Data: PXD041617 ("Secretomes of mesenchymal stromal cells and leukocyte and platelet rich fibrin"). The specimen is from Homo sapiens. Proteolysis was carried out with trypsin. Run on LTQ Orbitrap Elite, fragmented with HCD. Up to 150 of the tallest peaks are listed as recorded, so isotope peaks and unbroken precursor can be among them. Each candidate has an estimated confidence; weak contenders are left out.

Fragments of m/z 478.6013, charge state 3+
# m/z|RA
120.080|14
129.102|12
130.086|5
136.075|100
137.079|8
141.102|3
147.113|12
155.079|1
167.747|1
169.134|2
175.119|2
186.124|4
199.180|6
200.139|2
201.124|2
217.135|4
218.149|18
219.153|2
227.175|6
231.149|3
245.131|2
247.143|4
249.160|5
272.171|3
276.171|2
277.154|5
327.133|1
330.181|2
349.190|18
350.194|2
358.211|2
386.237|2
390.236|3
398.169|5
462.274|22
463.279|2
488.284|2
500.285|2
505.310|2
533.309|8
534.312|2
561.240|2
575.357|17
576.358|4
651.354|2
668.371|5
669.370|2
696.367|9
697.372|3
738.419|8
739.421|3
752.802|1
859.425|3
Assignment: [Carbamidomethyl]-KLSFYYLIMAK, probability 0.85; alternatively something unlisted, probability 0.15
Modifications: carbamidomethylation on the N-terminus; Chemical formula: C70H108N14O16S; Explained intensity: 91%; From protein: Alpha-2-macroglobulin (A2M, P01023); Residues: 492-502
Peaks accounted for: 147.113 -> y1 | 218.149 -> y2 | 349.190 -> y3 | 462.274 -> y4 | 575.357 -> y5 | 738.419 -> y6 | 186.124 -> b1 | 386.237 -> b3 | 533.309 -> b4 | 696.367 -> b5 | 859.425 -> b6 | 129.102 -> y1-H2O | 130.086 -> y1-NH3 | 200.139 -> y2-H2O | 201.124 -> y2-NH3 | 141.102 -> b2-H2O 2+ | 505.310 -> a4 | 668.371 -> a5 | 199.180 -> int. LI-CO | 217.135 -> int. IM-CO | 227.175 -> int. LI | 245.131 -> int. IM | 249.160 -> int. YL-CO | 277.154 -> int. YL | 327.133 -> int. YY | 390.236 -> int. YLI | 398.169 -> int. SFY | 120.080 -> imm. F | 136.075 -> imm. Y | 137.079 -> imm. Y 13C | 219.153 -> y2 13C | 350.194 -> y3 13C | 463.279 -> y4 13C | 534.312 -> b4 13C | 576.358 -> y5 13C | 669.370 -> a5 13C | 697.372 -> b5 13C | 739.421 -> y6 13C